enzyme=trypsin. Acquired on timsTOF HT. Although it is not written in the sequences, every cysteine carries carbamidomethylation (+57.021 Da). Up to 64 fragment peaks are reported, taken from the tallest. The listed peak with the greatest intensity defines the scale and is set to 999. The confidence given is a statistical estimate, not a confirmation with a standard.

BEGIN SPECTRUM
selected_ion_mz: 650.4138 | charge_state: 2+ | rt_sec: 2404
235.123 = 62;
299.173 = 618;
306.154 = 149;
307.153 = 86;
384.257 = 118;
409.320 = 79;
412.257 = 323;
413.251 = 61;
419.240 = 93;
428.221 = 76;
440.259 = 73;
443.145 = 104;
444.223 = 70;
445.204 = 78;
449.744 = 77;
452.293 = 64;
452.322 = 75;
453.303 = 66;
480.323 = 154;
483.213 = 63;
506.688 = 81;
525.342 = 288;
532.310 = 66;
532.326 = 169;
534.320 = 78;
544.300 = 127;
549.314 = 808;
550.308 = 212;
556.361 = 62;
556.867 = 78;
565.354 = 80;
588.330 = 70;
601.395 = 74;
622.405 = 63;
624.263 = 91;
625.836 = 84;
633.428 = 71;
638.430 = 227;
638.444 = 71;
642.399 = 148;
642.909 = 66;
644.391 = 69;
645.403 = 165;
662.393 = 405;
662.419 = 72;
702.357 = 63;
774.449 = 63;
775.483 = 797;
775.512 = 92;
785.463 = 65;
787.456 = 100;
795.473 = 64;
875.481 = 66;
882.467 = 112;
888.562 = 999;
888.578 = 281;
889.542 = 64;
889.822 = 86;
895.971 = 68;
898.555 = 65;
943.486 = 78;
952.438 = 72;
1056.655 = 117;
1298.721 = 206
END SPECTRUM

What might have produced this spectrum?
IGQILLIPHAPK
Probability: 99%
Alternative assignments: none found

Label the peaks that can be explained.
  299.173 b3
  306.154 int(PHA)
  412.257 b4
  419.240 int(IPHA)
  525.342 b5
  549.314 y5
  565.354 y10^2
  638.430 b6
  662.393 y6
  775.483 y7
  888.562 y8
  1056.655 b10

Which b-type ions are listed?
b3, b4, b5, b6 and b10.